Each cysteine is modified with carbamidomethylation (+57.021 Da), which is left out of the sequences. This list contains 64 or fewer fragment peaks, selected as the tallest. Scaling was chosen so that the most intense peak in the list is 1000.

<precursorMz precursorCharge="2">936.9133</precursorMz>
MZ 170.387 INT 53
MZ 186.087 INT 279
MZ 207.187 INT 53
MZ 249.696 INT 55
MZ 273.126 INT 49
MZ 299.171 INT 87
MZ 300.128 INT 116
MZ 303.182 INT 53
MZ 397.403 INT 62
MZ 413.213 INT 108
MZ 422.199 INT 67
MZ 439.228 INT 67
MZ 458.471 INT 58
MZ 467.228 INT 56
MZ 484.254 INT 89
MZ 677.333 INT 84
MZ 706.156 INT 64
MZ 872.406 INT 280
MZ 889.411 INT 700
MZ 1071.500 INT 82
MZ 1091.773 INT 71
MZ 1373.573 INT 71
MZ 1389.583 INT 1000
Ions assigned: 677.333 (y6), 889.411 (y8 +PD), 1389.583 (y13), 186.087 (b2 +NA), 300.128 (b3 +N), 413.213 (b4 +L), 484.254 (b5 +A), 467.228 (b5-17), 299.171 (int. ANL)
Interpretation: NANLAPCGADPDASWGTR (fairly confident)
Mods: only the fixed ones; Elemental formula: C77H117N25O28S; Calculated monoisotopic mass: 1871.8221 Da; Precursor mass error: -5.3 ppm; Share of listed intensity explained: 70%; Backbone bonds with an ion: 6 of 17; Source protein: Actin-binding LIM protein 2 (Ablim2, Q8BL65); Neutral mass: 1871.812 Da; Order not shown by the fragments: N1-A2, P6-D10, P11-D12, A13-R18

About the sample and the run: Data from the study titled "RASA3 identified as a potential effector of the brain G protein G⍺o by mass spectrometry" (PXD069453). The biological material was derived from Mus musculus. The sample: material: whole brain lysate immunoprecipitate; treatment: control IgG IP; extract: gel plug in-gel tryptic digest. The digesting enzyme was trypsin. Fragmentation was carried out by HCD, with Q Exactive Plus as the instrument.